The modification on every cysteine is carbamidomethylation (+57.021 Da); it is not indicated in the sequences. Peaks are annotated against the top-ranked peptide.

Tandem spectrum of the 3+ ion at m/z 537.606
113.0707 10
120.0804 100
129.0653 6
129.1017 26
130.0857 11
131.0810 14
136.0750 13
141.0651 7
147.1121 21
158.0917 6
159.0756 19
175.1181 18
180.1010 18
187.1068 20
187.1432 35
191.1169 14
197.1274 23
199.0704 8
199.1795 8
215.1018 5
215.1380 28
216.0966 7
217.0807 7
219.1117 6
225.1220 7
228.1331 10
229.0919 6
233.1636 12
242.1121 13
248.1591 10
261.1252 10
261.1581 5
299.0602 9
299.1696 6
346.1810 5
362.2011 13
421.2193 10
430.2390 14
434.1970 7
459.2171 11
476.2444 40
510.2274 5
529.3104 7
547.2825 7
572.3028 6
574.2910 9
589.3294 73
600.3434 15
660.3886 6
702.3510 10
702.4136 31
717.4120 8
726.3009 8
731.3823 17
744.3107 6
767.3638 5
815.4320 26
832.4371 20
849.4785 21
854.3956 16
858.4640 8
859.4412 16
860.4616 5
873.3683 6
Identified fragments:
147.1121 → y1
248.1591 → y2
362.2011 → y3
476.2444 → y4
589.3294 → y5
702.4136 → y6
849.4785 → y7
159.0756 → b2
129.1017 → y1-H2O
130.0857 → y1-NH3
459.2171 → y4-NH3
572.3028 → y5-NH3
141.0651 → b2-H2O
242.1121 → b3-H2O
744.3107 → b8-H2O
131.0810 → a2
199.0704 → int. SE-H2O
216.0966 → int. QS
217.0807 → int. SE
228.1331 → int. IN
229.0919 → int. NN
233.1636 → int. FI-CO
261.1581 → int. FI
120.0804 → Imm-F
Best match: GTTGTQSEFIINNTK
ID confidence: 99%
Next best: -
Molecular formula: C68H111N19O26 | Backbone bonds with an ion: 8 of 14 | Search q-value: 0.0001 | Protein: Filamin B (FLNB, A0A671XU40) | Position in protein: 2398-2412 | Taxon: Sparus aurata | Neutral mass: 1609.796 Da | Order not fixed by the main ion series: G1-T2, T3-E8

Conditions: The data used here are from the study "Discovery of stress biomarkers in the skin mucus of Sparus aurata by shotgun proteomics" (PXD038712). Species of origin: Sparus aurata. Conditions of this sample: material: skin mucus; treatment: hypoxia. Peptides were produced with trypsin as the protease. The measurements were made on Q Exactive.